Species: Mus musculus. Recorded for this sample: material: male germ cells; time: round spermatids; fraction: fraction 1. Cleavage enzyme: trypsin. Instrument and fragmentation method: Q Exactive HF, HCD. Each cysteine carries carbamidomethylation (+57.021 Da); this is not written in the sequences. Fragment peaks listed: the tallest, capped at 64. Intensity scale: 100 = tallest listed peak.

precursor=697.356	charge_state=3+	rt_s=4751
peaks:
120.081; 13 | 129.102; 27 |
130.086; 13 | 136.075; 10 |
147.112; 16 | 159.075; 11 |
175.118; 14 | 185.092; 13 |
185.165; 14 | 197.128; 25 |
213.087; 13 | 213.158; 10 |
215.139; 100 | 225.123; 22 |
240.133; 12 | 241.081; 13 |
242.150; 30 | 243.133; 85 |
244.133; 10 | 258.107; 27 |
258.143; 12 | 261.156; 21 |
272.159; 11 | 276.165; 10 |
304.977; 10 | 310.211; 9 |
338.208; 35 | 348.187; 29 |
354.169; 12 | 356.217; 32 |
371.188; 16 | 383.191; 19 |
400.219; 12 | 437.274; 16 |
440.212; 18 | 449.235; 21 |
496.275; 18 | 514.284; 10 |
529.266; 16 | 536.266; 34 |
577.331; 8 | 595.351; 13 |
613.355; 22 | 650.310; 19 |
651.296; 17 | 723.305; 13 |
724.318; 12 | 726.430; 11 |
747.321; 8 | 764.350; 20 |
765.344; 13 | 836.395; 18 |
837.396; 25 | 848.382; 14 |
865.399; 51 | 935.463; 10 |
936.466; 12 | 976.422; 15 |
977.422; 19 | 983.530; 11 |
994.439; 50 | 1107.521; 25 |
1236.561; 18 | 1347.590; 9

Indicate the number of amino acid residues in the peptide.
Length: 19 residues.

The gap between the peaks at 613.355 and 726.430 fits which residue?
The residue matching the gap of 113.075 is leucine or isoleucine (L/I), residue mass 113.084.

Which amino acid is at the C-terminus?
Lysine [K].

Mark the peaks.
y1 +K at 147.112, y2 +N at 261.156, y3 +S at 348.187, y4 +T at 449.235, y4++ at 225.123, y5 +S at 536.266, y6 +N at 650.310, y7 +N at 764.350, y8 +T at 865.399, y9 +E at 994.439, y10 +L at 1107.521, y11 +E at 1236.561, b2 +EL at 243.133, b3 +L at 356.217, b6 +VSA at 613.355, b7 +L at 726.430, b9 +QE at 983.530, y1-H2O at 129.102, y1-NH3 at 130.086, y7-NH3 at 747.321, y8-NH3 at 848.382, y9-H2O at 976.422, y9-NH3 at 977.422, y12-NH3 at 1347.590, b3-H2O at 338.208, b4-H2O at 437.274, a2 at 215.139, internal-SA at 159.075, internal-LV-CO at 185.165, internal-LV at 213.158, internal-VSA-H2O at 240.133, internal-LQ at 242.150, internal-QE at 258.107, internal-VSA at 258.143, internal-SAL at 272.159, internal-SALQ at 400.219

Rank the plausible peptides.
ELLVSALQELETNNSTSNK (99%)

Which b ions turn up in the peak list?
b2, b3, b6, b7 and b9.